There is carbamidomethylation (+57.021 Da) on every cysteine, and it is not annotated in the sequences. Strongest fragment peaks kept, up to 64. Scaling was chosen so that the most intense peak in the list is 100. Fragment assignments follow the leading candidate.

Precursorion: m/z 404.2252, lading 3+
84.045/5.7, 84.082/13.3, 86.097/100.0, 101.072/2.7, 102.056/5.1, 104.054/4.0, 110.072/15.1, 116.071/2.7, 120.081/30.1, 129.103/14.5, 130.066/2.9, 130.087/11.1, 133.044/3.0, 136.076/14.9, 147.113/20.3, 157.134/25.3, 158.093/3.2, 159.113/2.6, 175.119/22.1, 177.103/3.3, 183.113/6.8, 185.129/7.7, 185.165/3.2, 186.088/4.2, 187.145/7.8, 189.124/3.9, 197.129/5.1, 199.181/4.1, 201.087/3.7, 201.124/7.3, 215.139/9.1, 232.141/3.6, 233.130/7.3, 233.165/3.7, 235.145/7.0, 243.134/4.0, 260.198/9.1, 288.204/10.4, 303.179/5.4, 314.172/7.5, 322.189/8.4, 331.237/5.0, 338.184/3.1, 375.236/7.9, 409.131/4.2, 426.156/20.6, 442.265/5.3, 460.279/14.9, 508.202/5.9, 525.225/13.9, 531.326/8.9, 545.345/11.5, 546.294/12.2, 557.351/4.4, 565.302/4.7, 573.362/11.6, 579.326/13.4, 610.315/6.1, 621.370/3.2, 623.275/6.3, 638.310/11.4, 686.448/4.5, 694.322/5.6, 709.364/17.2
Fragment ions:
147.11,y1
260.20,y2
331.24,y3
460.28,y4
573.36,y5
686.45,y6
426.16,b3
525.23,b4
638.31,b5
129.10,y1-H2O
130.09,y1-NH3
442.27,y4-H2O
409.13,b3-NH3
508.20,b4-NH3
133.04,a1
610.32,a5
157.13,internal AI-CO
185.13,internal AI
201.09,internal EA
215.14,internal IE-CO
243.13,internal IE
314.17,internal IEA
84.05,imm(E-H2O)
84.08,imm(K-NH3)
86.10,imm(L/I)
101.07,imm(Q)
102.06,imm(E)
110.07,imm(H)
Best candidate: CQHVLIEAIK (99%)
Modifications: only the fixed ones
Formula: C53H91N15O15S
Theoretical neutral mass: 1209.6540 Da
Mass error: -0.2 ppm
Share of listed intensity explained: 57%
Cleavages seen: 7 of 9
Neutral mass: 1209.654 Da
Residues whose order the peaks leave open: C1-H3

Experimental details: The sample was sourced from Enterobacter cloacae. Recorded for this sample: strain: ATCC 23355; material: cell lysate; extract: streptavidin enrichment of click-labelled proteins. The protein sample was treated with trypsin for digestion. Acquired on Q Exactive Plus. The peak lists were processed by MaxQuant, which moves fragments of known charge to their 1+ m/z.